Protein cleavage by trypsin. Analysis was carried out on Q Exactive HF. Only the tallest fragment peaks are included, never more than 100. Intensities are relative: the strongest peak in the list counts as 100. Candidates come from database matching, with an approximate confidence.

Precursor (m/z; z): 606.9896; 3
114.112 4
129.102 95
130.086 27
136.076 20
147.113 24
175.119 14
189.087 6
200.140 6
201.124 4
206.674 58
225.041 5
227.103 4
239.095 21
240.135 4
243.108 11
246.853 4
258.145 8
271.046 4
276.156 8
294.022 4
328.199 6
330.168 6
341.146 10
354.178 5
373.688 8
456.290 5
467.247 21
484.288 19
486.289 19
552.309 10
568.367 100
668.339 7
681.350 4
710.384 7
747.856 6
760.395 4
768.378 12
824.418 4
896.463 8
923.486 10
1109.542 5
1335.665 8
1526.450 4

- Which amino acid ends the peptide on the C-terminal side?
  Lysine, written K.

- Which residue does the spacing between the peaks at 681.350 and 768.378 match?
  The interval measures 87.028 and matches serine (S), residue mass 87.032.

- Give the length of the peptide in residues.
  16 amino acid residues.

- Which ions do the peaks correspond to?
  147.113 [y1 +K] | 276.156 [y2 +E] | 552.309 [y4 +LY] | 681.350 [y5 +E] | 768.378 [y6 +S] | 896.463 [y7 +K] | 1335.665 [y11] | 668.339 [y11(2+)] | 484.288 [b5] | 710.384 [b7 +PE] | 824.418 [b8 +N] | 923.486 [b9 +V] | 129.102 [y1-18] | 130.086 [y1-17] | 258.145 [y2-18] | 240.135 [b3-17] | 354.178 [b4-17] | 456.290 [a5] | 243.108 [GAN internal] | 330.168 [SEL internal] | 341.146 [PEN internal] | 136.076 [imm Y]

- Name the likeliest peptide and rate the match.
    KGANLPENVKSELYEK, firm

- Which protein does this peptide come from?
  DNA-directed RNA polymerase subunit Rpo1C (rpo1C, Q8U0M5), residues 14 to 29.

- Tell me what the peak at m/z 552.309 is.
  m/z 552.309 is y4: the last 4 residues (LYEK), charge 1+.